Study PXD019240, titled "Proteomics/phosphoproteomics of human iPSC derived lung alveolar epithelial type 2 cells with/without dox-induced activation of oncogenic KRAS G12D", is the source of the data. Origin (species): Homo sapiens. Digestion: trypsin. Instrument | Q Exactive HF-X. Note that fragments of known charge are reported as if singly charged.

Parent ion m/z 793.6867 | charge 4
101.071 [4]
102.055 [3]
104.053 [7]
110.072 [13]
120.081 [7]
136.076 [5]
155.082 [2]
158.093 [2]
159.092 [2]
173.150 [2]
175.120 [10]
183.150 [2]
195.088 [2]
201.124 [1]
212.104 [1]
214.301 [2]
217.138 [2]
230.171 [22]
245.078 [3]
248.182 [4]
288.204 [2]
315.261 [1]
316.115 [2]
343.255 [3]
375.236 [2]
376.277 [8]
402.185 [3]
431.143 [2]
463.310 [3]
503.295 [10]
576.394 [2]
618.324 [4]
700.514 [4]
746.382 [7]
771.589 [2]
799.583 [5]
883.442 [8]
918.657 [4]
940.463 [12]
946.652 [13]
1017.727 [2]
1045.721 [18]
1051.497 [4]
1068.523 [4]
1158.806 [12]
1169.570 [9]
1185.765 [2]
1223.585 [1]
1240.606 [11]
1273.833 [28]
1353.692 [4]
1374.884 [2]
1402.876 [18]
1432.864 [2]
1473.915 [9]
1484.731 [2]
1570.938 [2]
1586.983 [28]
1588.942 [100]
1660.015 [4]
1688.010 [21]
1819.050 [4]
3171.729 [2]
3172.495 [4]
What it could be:
  (tmt)-IK(tmt)VFVLDEADVMIATQGHQDQSIR (99%)
Modifications: a TMT 6/10/11-plex tag on the N-terminus and a TMT 6/10/11-plex tag on K2
Formula: C134[13C]8H233N35[15N]2O42S
Bonds covered: 23 of 23
Order taken from the database: none
Fragment matches: 1588.942 -> b10 | 1273.833 -> b7 | 230.171 -> intact tag | 1688.010 -> b11 | 1402.876 -> b8 | 1045.721 -> b5 | 110.072 -> imm. H | 946.652 -> b4 | 940.463 -> y8 | 1158.806 -> b6 | 1240.606 -> y11 | 503.295 -> y4 | 175.120 -> y1 | 1473.915 -> b9 | 1169.570 -> y10 | 883.442 -> y7 | 120.081 -> imm. F | 104.053 -> imm. M | 746.382 -> y6 | 799.583 -> b3 | 1068.523 -> y9 | 618.324 -> y5 | 700.514 -> b2 | 1819.050 -> b12 | 1353.692 -> y12 | 1051.497 -> y9-NH3 | 101.071 -> imm. Q | 1660.015 -> a11 | 918.657 -> a4 | 102.055 -> imm. E | 343.255 -> b1 | 245.078 -> internal DE | 1570.938 -> b10-H2O | 1017.727 -> a5 | 1374.884 -> a8 | 771.589 -> a3 | 375.236 -> y3 | 195.088 -> internal GH | 1484.731 -> y13 | 3171.729 -> precursor | 316.115 -> internal DEA | 431.143 -> internal DEAD | 158.093 -> y1-NH3 | 288.204 -> y2 | 201.124 -> internal SI | 1223.585 -> y11-NH3 | 315.261 -> a1